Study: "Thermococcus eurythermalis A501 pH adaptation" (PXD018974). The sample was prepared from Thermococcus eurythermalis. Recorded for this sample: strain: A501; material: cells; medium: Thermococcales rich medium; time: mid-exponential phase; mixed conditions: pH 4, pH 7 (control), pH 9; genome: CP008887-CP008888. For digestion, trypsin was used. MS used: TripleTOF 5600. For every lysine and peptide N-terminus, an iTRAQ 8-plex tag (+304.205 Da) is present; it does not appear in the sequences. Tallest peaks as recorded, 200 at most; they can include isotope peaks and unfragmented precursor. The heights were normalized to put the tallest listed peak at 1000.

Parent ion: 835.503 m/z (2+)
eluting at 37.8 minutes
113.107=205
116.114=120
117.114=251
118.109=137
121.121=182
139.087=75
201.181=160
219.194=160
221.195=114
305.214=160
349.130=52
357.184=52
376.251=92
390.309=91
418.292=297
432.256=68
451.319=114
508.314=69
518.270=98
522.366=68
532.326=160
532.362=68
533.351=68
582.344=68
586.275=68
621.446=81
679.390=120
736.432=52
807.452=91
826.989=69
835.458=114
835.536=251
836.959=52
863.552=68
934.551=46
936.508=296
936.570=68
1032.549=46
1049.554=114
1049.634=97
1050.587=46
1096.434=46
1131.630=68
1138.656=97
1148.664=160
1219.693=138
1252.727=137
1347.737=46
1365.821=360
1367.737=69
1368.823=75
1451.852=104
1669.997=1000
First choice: LNFGAEIVAK
Reliability: very strong, 99%
Runners-up: none in contention
Elemental formula: C63[13C]14H128N18[15N]2O20
Monoisotopic mass: 1669.0024 Da
Share of listed intensity explained: 63%
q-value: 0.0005
Fragment ions: [(1670.00, "precursor"), (418.29, "b1"), (936.51, "b6"), (117.11, "reporter ion"), (113.11, "reporter ion"), (121.12, "reporter ion"), (1148.66, "b8"), (305.21, "tag ion"), (532.33, "b2"), (1219.69, "b9"), (118.11, "reporter ion"), (1252.73, "y9"), (116.11, "reporter ion"), (679.39, "b3"), (451.32, "y1"), (1049.55, "b7"), (1138.66, "y8"), (390.31, "a1"), (807.45, "b5"), (621.45, "y3"), (826.99, "precursor-NH3++"), (522.37, "y2"), (863.55, "y5"), (1131.63, "b8-NH3"), (736.43, "b4"), (934.55, "y6"), (1032.55, "b7-NH3")]